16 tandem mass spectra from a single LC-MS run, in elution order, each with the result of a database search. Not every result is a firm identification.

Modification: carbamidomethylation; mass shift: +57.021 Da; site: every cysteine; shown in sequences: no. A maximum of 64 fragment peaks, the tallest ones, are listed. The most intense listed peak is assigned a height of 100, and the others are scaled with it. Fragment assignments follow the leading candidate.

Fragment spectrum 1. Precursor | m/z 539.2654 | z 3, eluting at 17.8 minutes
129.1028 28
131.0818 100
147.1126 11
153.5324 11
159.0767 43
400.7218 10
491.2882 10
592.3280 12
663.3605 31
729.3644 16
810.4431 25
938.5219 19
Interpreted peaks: 147.1126 = y1; 491.2882 = y5; 592.3280 = y6; 663.3605 = y7; 810.4431 = y8; 938.5219 = y9; 729.3644 = y14^2; 159.0767 = b2; 129.1028 = y1-H2O; 131.0818 = a2
Rank 1: SASTSDEKFATATATK (confidence 0.90)

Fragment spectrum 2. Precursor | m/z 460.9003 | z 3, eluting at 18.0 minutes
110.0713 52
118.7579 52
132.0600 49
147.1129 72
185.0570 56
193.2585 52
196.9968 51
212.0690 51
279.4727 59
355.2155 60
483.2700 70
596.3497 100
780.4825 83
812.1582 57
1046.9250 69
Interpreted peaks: 147.1129 = y1; 483.2700 = y4; 596.3497 = y5; 355.2155 = y6^2; 780.4825 = y7; 212.0690 = b2-H2O; 110.0713 = H immonium
Rank 1: DNENQAIIHAQK (confidence 0.90)

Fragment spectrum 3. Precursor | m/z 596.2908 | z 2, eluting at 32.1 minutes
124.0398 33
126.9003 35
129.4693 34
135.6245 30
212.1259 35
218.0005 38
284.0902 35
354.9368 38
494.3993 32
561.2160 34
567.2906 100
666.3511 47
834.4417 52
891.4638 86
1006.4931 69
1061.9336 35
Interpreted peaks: 567.2906 = y5; 666.3511 = y6; 834.4417 = y8; 891.4638 = y9; 1006.4931 = y10; 284.0902 = b3-NH3
Rank 1: ANDGPAVASSFR (confidence 0.90)

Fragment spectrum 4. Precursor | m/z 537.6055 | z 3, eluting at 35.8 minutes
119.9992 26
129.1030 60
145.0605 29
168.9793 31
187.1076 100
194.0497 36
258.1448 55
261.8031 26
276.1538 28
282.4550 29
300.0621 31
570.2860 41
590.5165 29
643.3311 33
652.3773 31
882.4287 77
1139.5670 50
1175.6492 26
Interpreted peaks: 276.1538 = y2; 882.4287 = y7; 1139.5670 = y10; 570.2860 = y10^2; 145.0605 = b2; 258.1448 = b3; 129.1030 = y1-H2O
Rank 1: SGIDVSGISNYKNEK (confidence 0.90)

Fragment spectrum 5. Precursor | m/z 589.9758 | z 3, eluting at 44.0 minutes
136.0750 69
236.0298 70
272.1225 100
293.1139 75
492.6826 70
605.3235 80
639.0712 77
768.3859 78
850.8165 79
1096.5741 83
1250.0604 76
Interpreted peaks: 605.3235 = y6; 768.3859 = y7; 1096.5741 = y10; 272.1225 = int(GDV); 136.0750 = Y immonium
Rank 1: STGDVVLSIQYTGKDGK (confidence 0.60)

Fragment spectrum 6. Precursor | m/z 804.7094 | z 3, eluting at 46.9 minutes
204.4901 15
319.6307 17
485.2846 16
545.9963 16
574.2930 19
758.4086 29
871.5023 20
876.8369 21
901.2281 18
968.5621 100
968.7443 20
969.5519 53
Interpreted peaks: 574.2930 = y5; 758.4086 = y7; 871.5023 = y8; 968.5621 = y9
Rank 1: ASSGAGGDGGAAGDNNNAPLAINDVAR (confidence 0.60)

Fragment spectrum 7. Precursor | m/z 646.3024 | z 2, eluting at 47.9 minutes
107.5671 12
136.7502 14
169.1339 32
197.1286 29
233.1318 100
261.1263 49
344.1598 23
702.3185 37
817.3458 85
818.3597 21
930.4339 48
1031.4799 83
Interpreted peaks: 702.3185 = y5; 817.3458 = y6; 930.4339 = y7; 1031.4799 = y8; 261.1263 = b2; 197.1286 = b2-CH4SO; 344.1598 = b3-H2O; 233.1318 = a2
Rank 1: M[Oxidation]LTIDYNSYR (confidence 0.90)

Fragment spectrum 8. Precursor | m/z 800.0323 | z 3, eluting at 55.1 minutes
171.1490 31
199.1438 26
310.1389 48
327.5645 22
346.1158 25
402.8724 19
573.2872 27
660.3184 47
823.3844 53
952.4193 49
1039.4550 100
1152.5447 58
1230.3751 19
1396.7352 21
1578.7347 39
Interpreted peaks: 573.2872 = y4; 660.3184 = y5; 823.3844 = y6; 952.4193 = y7; 1039.4550 = y8; 1152.5447 = y9; 1578.7347 = y13; 199.1438 = b2; 171.1490 = a2; 346.1158 = int(CGQ)
Rank 1: VVM[Oxidation]ECGQPETVLSEYSFNHR (confidence 0.90)

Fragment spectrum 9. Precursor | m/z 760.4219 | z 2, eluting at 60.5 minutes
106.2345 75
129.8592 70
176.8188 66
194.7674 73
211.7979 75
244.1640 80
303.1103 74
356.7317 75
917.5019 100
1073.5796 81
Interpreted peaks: 244.1640 = y2; 917.5019 = y9; 1073.5796 = y11
Rank 1: VLYAGVSVTIDGTPK (confidence 0.60)

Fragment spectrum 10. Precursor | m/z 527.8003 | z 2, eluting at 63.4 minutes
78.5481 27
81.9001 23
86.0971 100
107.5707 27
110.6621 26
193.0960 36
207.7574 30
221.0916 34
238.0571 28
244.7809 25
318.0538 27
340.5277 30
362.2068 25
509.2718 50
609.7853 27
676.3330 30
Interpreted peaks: 362.2068 = y4; 509.2718 = y5; 221.0916 = b2; 193.0960 = a2; 86.0971 = L/I immonium
Rank 1: GYIVIFGTGK (confidence 0.90)

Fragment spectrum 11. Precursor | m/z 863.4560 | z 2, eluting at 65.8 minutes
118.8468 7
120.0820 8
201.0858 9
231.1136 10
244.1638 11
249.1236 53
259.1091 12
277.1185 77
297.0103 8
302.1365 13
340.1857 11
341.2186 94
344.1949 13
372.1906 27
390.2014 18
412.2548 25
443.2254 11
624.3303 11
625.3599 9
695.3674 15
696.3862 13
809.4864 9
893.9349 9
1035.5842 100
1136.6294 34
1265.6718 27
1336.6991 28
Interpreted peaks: 244.1638 = y2; 341.2186 = y3; 412.2548 = y4; 625.3599 = y6; 809.4864 = y8; 1035.5842 = y10; 1136.6294 = y11; 1265.6718 = y12; 1336.6991 = y13; 277.1185 = b2; 390.2014 = b3; 624.3303 = y12-H2O^2; 259.1091 = b2-H2O; 372.1906 = b3-H2O; 443.2254 = b4-H2O; 249.1236 = a2; 201.0858 = int(AE); 302.1365 = int(AET); 340.1857 = int(PEL); 120.0820 = F immonium
Rank 1: EFIAETPELANVAPPK (confidence 0.99)

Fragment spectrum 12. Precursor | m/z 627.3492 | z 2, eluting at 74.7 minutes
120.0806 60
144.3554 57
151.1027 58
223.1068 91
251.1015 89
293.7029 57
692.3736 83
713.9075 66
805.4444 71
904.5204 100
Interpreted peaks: 692.3736 = y5; 805.4444 = y6; 904.5204 = y7; 251.1015 = b2; 223.1068 = a2; 120.0806 = F immonium
Rank 1: SYVVLFEQLR (confidence 0.90)

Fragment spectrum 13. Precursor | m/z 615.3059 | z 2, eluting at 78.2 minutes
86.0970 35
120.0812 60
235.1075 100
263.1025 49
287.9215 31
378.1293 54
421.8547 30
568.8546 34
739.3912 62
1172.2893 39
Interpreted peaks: 739.3912 = y7; 263.1025 = b2; 378.1293 = b3; 235.1075 = a2; 86.0970 = L/I immonium; 120.0812 = F immonium
Rank 1: DFDISAYISAK (confidence 0.90)

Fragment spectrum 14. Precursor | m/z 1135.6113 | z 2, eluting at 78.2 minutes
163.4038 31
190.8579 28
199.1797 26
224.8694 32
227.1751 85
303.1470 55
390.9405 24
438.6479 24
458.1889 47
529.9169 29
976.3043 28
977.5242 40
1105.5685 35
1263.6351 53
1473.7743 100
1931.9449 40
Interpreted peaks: 977.5242 = y10; 1105.5685 = y11; 1263.6351 = y13; 1473.7743 = y15; 227.1751 = b2; 199.1797 = a2; 458.1889 = int(PTDGS)
Rank 1: ILIPTDGSPLSAQAANAGISFAR (confidence 0.60)

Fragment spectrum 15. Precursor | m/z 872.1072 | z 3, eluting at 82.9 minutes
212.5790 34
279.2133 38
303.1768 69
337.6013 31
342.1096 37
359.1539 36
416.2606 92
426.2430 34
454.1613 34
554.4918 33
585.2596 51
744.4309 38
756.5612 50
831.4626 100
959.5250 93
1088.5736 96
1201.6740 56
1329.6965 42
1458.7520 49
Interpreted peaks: 303.1768 = y2; 416.2606 = y3; 744.4309 = y6; 831.4626 = y7; 1088.5736 = y9; 1201.6740 = y10; 1329.6965 = y12; 1458.7520 = y13; 585.2596 = b6; 454.1613 = b5-H2O; 359.1539 = int(TAEG)
Rank 1: NANDGISIAQTAEGALQESTNILQR (confidence 0.85)

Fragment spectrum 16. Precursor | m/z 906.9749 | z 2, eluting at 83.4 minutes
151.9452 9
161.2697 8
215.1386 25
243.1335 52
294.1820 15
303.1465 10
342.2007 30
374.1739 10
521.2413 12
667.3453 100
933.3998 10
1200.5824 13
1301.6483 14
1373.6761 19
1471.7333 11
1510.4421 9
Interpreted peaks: 294.1820 = y2; 667.3453 = y5; 1200.5824 = y10; 1301.6483 = y11; 1471.7333 = y13; 243.1335 = b2; 342.2007 = b3; 215.1386 = a2; 521.2413 = int(PFEF)
Rank 1: ELVVATDTAFVPFEFK (confidence 0.90)

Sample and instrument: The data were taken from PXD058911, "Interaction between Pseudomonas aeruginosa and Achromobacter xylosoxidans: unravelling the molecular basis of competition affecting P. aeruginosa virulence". Species listed for the study: Pseudomonas aeruginosa and Achromobacter xylosoxidans. The protease here was trypsin. Mass spectrometer used: Q Exactive HF.